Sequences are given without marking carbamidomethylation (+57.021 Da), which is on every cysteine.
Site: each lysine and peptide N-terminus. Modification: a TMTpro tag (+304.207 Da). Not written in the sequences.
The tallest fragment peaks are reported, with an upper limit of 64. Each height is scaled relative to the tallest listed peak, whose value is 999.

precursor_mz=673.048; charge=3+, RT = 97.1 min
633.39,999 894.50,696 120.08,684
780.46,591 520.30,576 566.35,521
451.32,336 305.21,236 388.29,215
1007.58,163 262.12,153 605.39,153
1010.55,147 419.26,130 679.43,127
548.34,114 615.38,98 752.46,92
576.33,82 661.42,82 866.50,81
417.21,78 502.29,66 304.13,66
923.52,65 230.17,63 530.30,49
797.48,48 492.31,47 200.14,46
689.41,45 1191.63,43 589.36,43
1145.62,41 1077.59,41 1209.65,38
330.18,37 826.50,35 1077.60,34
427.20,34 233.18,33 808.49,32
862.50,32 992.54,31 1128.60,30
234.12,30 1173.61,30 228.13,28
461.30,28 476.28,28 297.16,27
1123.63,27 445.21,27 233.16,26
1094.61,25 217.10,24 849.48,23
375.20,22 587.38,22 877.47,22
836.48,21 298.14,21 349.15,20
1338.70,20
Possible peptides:
1. NTLFNLSN[Ammonia-loss]FLDK: fairly high, 90%
Molecular formula: C81[13C]14H147N17[15N]4O26
Calculated monoisotopic mass: 2016.1177 Da
Share of listed intensity explained: 85%
Cleavages seen: 11 of 11
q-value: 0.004
Order taken from the database: none
Marked peaks:
m/z 451.32: y1 +K
m/z 566.35: y2 +D
m/z 679.43: y3 +L
m/z 826.50: y4 +F
m/z 923.52: y5 +N[Ammonia-loss]
m/z 1010.55: y6 +S
m/z 1123.63: y7 +L
m/z 419.26: b1 +N
m/z 520.30: b2 +T
m/z 633.39: b3 +L
m/z 780.46: b4 +F
m/z 894.50: b5 +N
m/z 1007.58: b6 +L
m/z 1094.61: b7 +S
m/z 1191.63: b8 +N[Ammonia-loss]
m/z 1338.70: b9 +F
m/z 548.34: y2-18
m/z 661.42: y3-18
m/z 808.49: y4-18
m/z 992.54: y6-18
m/z 502.29: b2-18
m/z 615.38: b3-18
m/z 877.47: b5-17
m/z 1077.59: b7-17
m/z 1173.61: b8-18
m/z 492.31: a2
m/z 605.39: a3
m/z 752.46: a4
m/z 866.50: a5
m/z 200.14: int. NL-28
m/z 228.13: int. NL
m/z 234.12: int. FN-28
m/z 262.12: int. FN
m/z 298.14: int. LSN[Ammonia-loss]
m/z 375.20: int. LFN
m/z 445.21: int. LSN[Ammonia-loss]F
m/z 120.08: Imm-F
m/z 305.21: cleaved tag

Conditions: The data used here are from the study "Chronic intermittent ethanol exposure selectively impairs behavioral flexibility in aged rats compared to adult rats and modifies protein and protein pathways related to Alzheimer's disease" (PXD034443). Taxonomy: Rattus norvegicus. Conditions of this sample: material: hippocampus; time: young adult (8 weeks old at start); tmt mix: ethanol gavage and water gavage rats; fraction: 20. Digestion was done with trypsin. Spectra were acquired on Q Exactive HF.